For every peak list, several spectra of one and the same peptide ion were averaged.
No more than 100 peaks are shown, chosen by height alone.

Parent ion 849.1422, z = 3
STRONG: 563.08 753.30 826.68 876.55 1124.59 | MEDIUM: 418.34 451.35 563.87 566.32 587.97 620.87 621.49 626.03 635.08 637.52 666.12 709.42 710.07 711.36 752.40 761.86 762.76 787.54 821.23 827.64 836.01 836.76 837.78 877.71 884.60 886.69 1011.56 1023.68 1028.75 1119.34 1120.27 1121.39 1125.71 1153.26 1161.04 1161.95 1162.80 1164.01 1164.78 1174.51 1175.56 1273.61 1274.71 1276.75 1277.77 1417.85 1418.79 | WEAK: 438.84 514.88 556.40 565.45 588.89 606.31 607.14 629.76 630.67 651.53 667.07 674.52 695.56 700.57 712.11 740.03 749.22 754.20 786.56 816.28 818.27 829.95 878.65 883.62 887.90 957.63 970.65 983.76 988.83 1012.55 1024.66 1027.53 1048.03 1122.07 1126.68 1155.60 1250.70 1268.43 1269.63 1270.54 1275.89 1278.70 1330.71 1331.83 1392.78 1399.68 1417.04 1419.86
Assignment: [iTRAQ8plex]-NALAIAVATEYTFPQAEK[iTRAQ8plex]
Assignment confidence: 99%
PTMs: an iTRAQ 8-plex tag on the N-terminus and an iTRAQ 8-plex tag on K18
Formula: C102[13C]14H185N27[15N]2O34
Calculated mass: 2544.4049 Da
Matched intensity: 40%
Cleavages seen: 10 of 17
Protein match: Large ribosomal subunit protein uL10y (RPP0B, Q42112)
Location: 249-266
Residues whose order the peaks leave open: N1-A4, A6-V7, A8-T9, E10-Y11, P14-Q15
Explained peaks:
b13-H2O++ 826.68
y5 876.55
b12-H2O++ 753.30
y7++ 563.08
y7 1124.59
y5 M+1 877.71
y7 M+1 1125.71
y6 1023.68
y1 451.35
b10-H2O++ 620.87
b12++ 761.86
b11++ 711.36
b8-NH3 1011.56
b8 or y16++ 1028.75
b5 787.54
y6 M+1 1024.66
b16++ 983.76
y3 651.53
b7 957.63
b8-NH3 M+1 1012.55
b4 674.52
b9++ 565.45

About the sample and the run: The sample was obtained from Arabidopsis thaliana. Precursor fragmentation: CID. MS2 resolution: low (0.5 m/z tolerance).